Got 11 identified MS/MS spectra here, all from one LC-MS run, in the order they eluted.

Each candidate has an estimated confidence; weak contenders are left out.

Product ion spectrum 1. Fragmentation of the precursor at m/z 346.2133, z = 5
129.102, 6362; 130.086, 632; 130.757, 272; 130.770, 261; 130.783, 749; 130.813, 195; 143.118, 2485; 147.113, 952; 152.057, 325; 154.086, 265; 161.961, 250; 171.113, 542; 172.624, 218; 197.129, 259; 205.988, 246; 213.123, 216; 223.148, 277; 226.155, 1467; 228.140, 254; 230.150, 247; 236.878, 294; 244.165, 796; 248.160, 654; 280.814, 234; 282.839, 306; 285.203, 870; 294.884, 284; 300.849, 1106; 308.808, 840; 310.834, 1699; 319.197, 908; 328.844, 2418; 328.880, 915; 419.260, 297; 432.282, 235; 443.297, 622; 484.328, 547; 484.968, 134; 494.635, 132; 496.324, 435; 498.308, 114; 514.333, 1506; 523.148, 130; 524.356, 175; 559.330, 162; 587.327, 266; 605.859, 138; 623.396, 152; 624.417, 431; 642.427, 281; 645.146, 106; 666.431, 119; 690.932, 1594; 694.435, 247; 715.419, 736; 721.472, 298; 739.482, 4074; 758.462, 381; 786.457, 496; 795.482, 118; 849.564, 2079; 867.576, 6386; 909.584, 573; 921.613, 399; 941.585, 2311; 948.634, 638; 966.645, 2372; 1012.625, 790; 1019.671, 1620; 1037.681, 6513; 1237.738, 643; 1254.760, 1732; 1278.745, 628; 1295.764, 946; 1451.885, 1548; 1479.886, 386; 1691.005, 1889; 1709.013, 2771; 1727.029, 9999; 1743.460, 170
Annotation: 147.113 y1+, 248.160 y2+, 319.197 y3+, 432.282 y4+, 230.150 y6+++, 941.585 y8+, 1012.625 y9+, 1254.760 y12+, 285.203 b2+, 587.327 b6+, 715.419 b7+, 786.457 b8+, 1295.764 b12+, 1479.886 b14+, 129.102 y1-H2O+, 130.086 y1-NH3+, 1237.738 y12-NH3+, 228.140 b4-H2O++, 1278.745 b12-NH3+, 559.330 a6+, 758.462 a8+, 1451.885 a14+, 1727.029 prec+
Putative IDs:
  RKSTGGKAPRKQLATK | high
Error: -1.4 ppm; Bond coverage: 10 of 15

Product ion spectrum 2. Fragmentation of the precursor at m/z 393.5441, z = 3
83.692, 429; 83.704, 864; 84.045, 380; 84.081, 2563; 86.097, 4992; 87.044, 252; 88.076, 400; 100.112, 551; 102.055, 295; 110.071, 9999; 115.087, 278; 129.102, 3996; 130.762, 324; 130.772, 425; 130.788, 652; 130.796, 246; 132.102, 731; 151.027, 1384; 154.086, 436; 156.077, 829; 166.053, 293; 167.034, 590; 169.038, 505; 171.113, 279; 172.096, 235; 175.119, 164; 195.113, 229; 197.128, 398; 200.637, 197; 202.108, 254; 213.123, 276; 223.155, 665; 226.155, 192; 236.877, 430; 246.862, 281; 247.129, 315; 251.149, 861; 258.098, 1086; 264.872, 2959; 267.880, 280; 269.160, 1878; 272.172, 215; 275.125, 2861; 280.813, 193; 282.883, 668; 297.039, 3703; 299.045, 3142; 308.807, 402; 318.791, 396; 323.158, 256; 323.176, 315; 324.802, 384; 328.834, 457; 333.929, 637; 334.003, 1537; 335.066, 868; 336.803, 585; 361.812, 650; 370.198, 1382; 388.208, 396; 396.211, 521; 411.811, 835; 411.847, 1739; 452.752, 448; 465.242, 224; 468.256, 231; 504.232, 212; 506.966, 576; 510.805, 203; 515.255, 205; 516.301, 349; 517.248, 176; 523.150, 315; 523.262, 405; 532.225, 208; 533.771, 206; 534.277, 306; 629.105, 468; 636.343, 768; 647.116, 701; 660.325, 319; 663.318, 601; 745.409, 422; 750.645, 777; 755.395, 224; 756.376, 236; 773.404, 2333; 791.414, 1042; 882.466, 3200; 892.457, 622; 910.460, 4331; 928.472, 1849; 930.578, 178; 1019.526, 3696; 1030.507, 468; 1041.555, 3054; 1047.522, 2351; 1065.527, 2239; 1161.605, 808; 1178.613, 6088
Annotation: 132.102 y1+, 269.160 y2+, 534.277 y4+, 663.318 y5+, 791.414 y6+, 396.211 y6++, 452.752 y7++, 1041.555 y8+, 275.125 b2+, 388.208 b3+, 516.301 b4+, 323.176 b5++, 773.404 b6+, 910.460 b7+, 1047.522 b8+, 251.149 y2-H2O+, 517.248 y4-NH3+, 323.158 y5-H2O++, 370.198 b3-H2O+, 755.395 b6-H2O+, 756.376 b6-NH3+, 892.457 b7-H2O+, 515.255 b8-H2O++, 247.129 a2+, 745.409 a6+, 882.466 a7+, 1019.526 a8+, 1178.613 prec+, 523.262 int KEQH, 532.225 int EQHH, 84.045 immonium E-H2O, 84.081 immonium K-NH3, 86.097 immonium L/I, 102.055 immonium E, 110.071 immonium H
Putative IDs:
  HHLKEQHHI | high
Error: -0.0 ppm; Bond coverage: 8 of 8

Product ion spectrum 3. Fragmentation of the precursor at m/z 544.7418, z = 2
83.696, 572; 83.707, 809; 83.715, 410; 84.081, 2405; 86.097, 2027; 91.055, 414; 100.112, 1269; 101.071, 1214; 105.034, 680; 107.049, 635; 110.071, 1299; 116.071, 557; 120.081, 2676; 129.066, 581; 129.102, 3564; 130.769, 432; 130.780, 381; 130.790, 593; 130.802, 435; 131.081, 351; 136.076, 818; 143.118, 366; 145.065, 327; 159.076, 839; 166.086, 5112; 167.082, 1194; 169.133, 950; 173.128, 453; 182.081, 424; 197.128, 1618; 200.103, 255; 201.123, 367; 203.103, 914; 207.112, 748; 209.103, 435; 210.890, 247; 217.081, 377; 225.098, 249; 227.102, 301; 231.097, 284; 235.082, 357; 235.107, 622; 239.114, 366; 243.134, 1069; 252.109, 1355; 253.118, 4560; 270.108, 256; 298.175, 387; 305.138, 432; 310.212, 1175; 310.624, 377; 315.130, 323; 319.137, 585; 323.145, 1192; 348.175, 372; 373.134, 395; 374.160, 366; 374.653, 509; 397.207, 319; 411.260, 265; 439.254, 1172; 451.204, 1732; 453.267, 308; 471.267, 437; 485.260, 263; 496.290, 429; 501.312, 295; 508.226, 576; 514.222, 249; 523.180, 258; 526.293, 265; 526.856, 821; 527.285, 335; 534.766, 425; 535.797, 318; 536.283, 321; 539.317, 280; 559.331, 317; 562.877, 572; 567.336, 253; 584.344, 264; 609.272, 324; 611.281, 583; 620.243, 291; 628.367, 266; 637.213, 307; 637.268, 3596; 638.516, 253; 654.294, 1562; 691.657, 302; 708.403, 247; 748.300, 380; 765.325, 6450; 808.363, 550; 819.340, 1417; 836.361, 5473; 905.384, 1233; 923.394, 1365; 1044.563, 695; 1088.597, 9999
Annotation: 166.086 y1+, 253.118 y2+, 252.109 b2+, 323.145 b3+, 451.204 b4+, 508.226 b5+, 637.268 b6+, 319.137 b6++, 765.325 b7+, 836.361 b8+, 923.394 b9+, 235.107 y2-H2O+, 235.082 b2-NH3+, 305.138 b3-H2O+, 620.243 b6-NH3+, 310.624 b6-NH3++, 748.300 b7-NH3+, 374.160 b7-H2O++, 374.653 b7-NH3++, 819.340 b8-NH3+, 905.384 b9-H2O+, 609.272 a6+, 808.363 a8+, 131.081 int AS-CO, 159.076 int AS, 200.103 int AQ, 209.103 int HA, 315.130 int QGE, 101.071 immonium Q, 110.071 immonium H, 120.081 immonium F
Putative IDs:
  NHAQGEQASF | high
Error: +0.7 ppm; Bond coverage: 8 of 9

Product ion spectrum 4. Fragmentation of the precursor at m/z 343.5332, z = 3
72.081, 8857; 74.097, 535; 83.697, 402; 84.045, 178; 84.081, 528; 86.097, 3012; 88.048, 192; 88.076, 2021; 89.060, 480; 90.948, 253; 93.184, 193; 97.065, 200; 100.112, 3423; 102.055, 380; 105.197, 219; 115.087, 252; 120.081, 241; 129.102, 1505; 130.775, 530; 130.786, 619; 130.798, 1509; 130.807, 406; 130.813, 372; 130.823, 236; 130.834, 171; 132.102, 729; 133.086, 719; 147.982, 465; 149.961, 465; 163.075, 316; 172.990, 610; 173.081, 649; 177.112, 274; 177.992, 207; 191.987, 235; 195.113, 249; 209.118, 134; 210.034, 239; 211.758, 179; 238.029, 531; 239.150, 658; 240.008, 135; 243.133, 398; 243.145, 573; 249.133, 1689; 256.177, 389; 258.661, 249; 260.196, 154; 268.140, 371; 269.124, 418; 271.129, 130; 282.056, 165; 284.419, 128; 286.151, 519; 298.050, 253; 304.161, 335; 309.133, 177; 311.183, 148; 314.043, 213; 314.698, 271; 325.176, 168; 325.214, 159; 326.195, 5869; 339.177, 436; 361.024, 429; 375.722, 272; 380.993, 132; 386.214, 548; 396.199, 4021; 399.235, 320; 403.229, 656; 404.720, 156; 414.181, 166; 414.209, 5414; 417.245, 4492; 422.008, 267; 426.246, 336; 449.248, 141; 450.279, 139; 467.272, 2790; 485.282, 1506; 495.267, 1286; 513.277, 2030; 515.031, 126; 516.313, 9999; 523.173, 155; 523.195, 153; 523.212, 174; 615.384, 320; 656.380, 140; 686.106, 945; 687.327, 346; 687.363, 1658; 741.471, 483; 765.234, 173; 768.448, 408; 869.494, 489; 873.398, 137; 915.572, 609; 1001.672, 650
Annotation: 132.102 y1+, 417.245 y3+, 516.313 y4+, 258.661 y4++, 615.384 y5+, 450.279 y8++, 286.151 b2+, 414.209 b4+, 513.277 b5+, 768.448 b7+, 449.248 b8++, 243.133 y2-H2O+, 399.235 y3-H2O+, 268.140 b2-H2O+, 269.124 b2-NH3+, 339.177 b3-H2O+, 396.199 b4-H2O+, 495.267 b5-H2O+, 375.722 b7-H2O++, 102.055 a1+, 386.214 a4+, 485.282 a5+, 256.177 int VR, 72.081 immonium V, 84.045 immonium E-H2O, 86.097 immonium L/I
Putative IDs:
  ERAGVVREL | high
Error: +0.3 ppm; Bond coverage: 7 of 8

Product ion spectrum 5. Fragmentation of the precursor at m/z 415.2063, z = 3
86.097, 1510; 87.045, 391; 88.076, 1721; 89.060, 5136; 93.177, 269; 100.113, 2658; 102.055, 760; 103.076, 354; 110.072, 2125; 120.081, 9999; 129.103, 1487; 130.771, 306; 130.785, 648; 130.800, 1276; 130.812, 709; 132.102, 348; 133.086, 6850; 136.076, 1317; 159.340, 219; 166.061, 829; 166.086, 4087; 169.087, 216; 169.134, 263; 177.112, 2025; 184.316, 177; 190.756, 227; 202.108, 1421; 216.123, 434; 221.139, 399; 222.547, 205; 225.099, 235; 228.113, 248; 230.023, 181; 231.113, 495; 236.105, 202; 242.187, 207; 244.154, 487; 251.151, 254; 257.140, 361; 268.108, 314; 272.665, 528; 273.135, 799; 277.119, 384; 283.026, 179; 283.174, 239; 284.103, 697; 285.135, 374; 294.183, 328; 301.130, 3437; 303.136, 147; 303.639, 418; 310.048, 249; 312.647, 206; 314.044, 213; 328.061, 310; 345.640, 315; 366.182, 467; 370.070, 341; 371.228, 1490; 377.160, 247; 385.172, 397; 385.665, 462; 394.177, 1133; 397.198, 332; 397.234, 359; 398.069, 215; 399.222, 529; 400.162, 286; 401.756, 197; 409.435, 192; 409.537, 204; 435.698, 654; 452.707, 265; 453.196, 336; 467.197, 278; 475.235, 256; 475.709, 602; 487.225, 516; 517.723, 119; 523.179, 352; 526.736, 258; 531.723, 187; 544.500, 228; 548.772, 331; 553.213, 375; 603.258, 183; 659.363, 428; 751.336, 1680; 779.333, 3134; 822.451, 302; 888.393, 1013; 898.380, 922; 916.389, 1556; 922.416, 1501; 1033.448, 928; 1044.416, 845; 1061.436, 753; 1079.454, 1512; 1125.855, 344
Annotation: 166.086 y1+, 294.183 y2+, 272.665 y4++, 548.772 y8++, 366.182 y8+++, 285.135 b2+, 400.162 b3+, 475.709 b7++, 257.140 a2+, 409.537 prec-NH3+++, 553.213 int HDYH, 86.097 immonium L/I, 110.072 immonium H, 120.081 immonium F, 136.076 immonium Y
Putative IDs:
  FHDYHHLKF | fairly high
Error: +2.9 ppm; Bond coverage: 6 of 8

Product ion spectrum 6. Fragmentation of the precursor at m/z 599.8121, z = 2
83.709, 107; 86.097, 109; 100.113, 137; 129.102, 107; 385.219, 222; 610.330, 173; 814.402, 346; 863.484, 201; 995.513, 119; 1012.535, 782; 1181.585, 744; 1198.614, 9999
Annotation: 814.402 y6+, 385.219 b3+, 610.330 b5+, 863.484 b7+, 1198.614 prec+
Putative IDs:
  RVEPQPRMW | fairly high
Error: +1.6 ppm; Bond coverage: 3 of 8

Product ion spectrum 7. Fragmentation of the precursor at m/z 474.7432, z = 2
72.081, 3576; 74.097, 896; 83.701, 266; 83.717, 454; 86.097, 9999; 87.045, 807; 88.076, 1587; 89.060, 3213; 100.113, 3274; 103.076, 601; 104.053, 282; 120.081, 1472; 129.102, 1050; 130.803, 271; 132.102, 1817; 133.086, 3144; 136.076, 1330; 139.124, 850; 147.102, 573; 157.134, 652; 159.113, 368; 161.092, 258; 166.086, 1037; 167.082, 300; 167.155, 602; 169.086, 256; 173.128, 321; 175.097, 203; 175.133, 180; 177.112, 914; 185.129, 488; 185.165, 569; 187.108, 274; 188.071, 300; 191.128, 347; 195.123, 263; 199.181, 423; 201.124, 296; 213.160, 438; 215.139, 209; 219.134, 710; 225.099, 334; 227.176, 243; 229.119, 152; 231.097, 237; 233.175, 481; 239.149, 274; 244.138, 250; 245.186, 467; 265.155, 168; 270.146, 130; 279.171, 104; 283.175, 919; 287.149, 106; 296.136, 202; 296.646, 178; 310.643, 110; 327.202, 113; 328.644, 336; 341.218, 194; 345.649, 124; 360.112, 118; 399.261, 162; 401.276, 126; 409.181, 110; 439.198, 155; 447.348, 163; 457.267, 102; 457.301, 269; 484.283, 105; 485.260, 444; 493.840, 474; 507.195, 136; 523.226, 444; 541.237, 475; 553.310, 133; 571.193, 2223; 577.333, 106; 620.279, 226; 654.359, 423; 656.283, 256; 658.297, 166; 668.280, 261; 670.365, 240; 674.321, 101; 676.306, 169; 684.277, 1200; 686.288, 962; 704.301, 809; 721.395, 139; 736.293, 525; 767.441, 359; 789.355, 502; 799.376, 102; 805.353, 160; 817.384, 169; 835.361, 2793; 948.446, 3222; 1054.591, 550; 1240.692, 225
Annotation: 132.102 y1+, 245.186 y2+, 225.099 b2+, 296.136 b3+, 541.237 b6+, 704.301 b7+, 817.384 b8+, 227.176 y2-H2O+, 523.226 b6-H2O+, 686.288 b7-H2O+, 799.376 b8-H2O+, 676.306 a7+, 86.097 immonium L/I, 136.076 immonium Y
Putative IDs:
  SHASGTYLI | high
Error: +0.6 ppm; Bond coverage: 5 of 8

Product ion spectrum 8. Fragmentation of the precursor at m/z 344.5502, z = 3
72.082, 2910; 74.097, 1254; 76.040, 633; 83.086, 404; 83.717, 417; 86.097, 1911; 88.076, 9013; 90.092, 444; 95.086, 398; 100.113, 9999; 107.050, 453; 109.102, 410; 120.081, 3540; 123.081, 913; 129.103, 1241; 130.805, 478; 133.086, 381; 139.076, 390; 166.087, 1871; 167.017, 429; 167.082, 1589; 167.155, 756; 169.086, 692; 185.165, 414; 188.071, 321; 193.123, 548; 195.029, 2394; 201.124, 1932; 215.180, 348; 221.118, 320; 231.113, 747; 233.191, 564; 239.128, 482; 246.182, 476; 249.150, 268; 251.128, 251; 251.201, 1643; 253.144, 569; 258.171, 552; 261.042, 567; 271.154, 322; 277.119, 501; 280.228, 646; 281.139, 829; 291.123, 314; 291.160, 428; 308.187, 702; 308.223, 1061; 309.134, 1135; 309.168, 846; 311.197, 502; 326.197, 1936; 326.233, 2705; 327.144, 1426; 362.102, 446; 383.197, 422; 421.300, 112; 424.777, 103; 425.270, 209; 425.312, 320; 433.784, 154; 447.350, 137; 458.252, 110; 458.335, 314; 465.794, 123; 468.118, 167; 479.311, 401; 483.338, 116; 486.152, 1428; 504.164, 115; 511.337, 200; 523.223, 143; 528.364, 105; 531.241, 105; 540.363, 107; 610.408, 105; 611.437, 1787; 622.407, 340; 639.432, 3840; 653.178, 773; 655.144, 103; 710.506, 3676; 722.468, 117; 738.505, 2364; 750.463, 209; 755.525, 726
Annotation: 166.087 y1+, 483.338 b4+, 540.363 b5+, 639.432 b6+, 738.505 b7+, 433.784 b8++, 277.119 y2-NH3+, 622.407 b6-NH3+, 424.777 b8-H2O++, 425.270 b8-NH3++, 611.437 a6+, 710.506 a7+, 72.082 immonium V, 120.081 immonium F
Putative IDs:
  KVRVGVVQF | high
Error: +0.0 ppm; Bond coverage: 5 of 8

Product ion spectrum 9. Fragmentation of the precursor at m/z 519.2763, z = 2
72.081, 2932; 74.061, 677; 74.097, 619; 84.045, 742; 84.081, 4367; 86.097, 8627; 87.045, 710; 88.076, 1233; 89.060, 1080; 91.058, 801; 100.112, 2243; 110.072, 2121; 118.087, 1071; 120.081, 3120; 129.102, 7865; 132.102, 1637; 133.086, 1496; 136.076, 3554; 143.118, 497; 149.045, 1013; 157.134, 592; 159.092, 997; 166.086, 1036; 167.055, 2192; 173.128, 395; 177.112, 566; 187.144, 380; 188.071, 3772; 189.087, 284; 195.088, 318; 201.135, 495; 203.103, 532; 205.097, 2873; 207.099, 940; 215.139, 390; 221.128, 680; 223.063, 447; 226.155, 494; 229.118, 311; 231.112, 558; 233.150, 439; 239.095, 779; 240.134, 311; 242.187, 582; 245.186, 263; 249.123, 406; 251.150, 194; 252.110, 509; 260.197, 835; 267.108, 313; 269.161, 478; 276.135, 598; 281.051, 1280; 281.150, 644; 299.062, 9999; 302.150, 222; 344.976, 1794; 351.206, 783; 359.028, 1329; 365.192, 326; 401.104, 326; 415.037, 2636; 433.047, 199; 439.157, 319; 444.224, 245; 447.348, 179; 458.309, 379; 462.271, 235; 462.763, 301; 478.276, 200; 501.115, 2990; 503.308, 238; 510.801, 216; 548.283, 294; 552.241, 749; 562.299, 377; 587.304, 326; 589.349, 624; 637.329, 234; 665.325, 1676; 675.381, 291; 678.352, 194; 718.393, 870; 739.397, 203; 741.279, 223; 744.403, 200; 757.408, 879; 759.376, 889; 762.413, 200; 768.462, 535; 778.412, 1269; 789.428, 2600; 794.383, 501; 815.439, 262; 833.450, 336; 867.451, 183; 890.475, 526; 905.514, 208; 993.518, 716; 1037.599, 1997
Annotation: 132.102 y1+, 458.309 y4+, 589.349 y5+, 718.393 y6+, 789.428 y7+, 890.475 y8+, 249.123 b2+, 231.112 b2-H2O+, 302.150 b3-H2O+, 221.128 a2+, 72.081 immonium V, 74.061 immonium T, 84.045 immonium E-H2O, 86.097 immonium L/I, 120.081 immonium F
Putative IDs:
  FTAEMARVL | fairly high
Error: +0.5 ppm; Bond coverage: 6 of 8
Probable co-eluting peptide: KAFNTISAW/2 at m/z 519.27, with 205.097 y1+, 276.135 y2+, 562.299 b5+, 675.381 b6+, 762.413 b7+, 833.450 b8+

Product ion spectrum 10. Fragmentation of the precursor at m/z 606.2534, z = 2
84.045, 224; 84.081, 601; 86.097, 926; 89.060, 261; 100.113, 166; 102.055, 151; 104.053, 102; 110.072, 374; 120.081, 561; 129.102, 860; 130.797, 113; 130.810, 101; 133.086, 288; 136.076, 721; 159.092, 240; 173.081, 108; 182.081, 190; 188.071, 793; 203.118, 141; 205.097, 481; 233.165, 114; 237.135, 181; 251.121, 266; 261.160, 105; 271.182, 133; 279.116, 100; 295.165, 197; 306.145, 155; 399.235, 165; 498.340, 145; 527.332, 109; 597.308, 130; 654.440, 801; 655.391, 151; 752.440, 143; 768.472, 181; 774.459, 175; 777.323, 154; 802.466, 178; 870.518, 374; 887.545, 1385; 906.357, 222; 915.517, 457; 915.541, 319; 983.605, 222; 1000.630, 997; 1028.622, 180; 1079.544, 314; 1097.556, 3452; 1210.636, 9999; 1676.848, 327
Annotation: 205.097 y1+, 306.145 y2+, 237.135 b2+, 777.323 b6+, 906.357 b7+, 84.045 immonium E-H2O, 102.055 immonium E, 110.072 immonium H, 120.081 immonium F, 136.076 immonium Y, 159.092 immonium W
Putative IDs:
  VHFDYDETW | fairly high
Error: -0.7 ppm; Bond coverage: 4 of 8

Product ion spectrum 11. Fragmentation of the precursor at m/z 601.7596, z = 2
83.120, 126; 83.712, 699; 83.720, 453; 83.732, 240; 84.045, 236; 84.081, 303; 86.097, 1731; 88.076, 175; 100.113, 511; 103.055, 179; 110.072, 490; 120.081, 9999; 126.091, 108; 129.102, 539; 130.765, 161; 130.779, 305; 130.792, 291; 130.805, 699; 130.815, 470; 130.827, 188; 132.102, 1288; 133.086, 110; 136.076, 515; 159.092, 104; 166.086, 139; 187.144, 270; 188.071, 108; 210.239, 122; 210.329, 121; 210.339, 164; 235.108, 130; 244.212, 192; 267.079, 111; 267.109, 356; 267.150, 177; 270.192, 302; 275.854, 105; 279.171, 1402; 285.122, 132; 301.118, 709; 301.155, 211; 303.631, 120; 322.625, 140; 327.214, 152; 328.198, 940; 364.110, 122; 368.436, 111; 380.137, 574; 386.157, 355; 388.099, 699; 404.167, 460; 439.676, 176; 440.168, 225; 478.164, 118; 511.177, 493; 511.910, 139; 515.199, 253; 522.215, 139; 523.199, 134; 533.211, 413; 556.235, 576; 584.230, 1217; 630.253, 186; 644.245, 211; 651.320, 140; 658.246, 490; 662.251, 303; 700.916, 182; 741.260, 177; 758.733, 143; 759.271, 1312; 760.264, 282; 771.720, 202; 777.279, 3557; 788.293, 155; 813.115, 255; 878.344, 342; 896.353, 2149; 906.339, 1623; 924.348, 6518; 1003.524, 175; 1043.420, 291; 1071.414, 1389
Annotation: 132.102 y1+, 279.171 y2+, 267.109 b2+, 404.167 b3+, 533.211 b4+, 662.251 b5+, 777.279 b6+, 924.348 b7+, 1071.414 b8+, 386.157 b3-H2O+, 515.199 b4-H2O+, 644.245 b5-H2O+, 322.625 b5-H2O++, 759.271 b6-H2O+, 380.137 b6-H2O++, 906.339 b7-H2O+, 896.353 a7+, 1043.420 a8+, 511.177 int HEED, 84.045 immonium E-H2O, 86.097 immonium L/I, 110.072 immonium H, 120.081 immonium F
Putative IDs:
  EHHEEDFFL | high
Error: +0.5 ppm; Bond coverage: 7 of 8

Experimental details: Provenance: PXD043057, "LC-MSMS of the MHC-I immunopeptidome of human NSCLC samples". The sample derives from Homo sapiens. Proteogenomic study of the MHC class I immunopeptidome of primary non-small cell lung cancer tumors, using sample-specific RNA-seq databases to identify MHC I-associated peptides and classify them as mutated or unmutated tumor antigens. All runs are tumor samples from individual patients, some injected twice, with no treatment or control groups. No protease step here; the peptides were measured undigested. The spectra were recorded on orbitrap.